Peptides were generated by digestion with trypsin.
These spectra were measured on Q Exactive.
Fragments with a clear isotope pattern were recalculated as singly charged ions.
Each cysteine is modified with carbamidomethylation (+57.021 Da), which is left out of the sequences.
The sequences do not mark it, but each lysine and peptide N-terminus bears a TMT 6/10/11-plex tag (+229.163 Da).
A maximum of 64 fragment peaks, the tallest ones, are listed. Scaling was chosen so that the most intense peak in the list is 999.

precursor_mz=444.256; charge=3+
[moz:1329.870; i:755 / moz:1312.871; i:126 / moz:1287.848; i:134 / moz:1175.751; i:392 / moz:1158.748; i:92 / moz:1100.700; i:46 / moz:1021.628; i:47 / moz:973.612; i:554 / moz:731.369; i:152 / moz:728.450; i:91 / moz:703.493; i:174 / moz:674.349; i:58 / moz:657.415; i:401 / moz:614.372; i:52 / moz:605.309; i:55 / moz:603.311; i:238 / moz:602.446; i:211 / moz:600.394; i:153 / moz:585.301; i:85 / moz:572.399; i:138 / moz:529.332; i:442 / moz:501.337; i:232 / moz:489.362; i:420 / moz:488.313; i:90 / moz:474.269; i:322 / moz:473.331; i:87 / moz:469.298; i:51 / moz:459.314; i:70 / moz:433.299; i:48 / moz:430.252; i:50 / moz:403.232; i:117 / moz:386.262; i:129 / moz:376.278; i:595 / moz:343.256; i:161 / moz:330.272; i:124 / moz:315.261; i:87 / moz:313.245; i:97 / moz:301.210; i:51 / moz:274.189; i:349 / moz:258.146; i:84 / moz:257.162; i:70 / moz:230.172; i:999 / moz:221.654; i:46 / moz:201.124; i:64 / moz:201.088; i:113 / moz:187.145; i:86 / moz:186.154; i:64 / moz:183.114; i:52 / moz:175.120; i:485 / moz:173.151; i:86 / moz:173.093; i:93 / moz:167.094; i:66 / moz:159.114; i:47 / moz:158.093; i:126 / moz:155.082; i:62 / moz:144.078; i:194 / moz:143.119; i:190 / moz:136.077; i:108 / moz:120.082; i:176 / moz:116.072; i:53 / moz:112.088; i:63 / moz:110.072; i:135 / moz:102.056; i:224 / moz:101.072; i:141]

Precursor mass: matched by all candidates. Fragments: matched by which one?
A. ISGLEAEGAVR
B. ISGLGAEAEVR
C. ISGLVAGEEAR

B (ISGLGAEAEVR). Matched ions (b and y): 5 for A, 11 for B and 4 for C.

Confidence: confident
Assigned peaks: 230.17 [intact tag]; 175.12 [y1]; 657.42 [b5]; 274.19 [y2]; 474.27 [y4]; 603.31 [y5]; 102.06 [E immonium]; 343.26 [b1]; 600.39 [b4]; 731.37 [y7]; 572.40 [a4]; 158.09 [y1-17]; 403.23 [y3]; 728.45 [b6]; 315.26 [a1]; 585.30 [y5-18]; 258.15 [internal SGL]; 459.31 [a3]; 257.16 [y2-17]; 112.09 [R-17 immonium]; 674.35 [y6]; 469.30 [b3-18]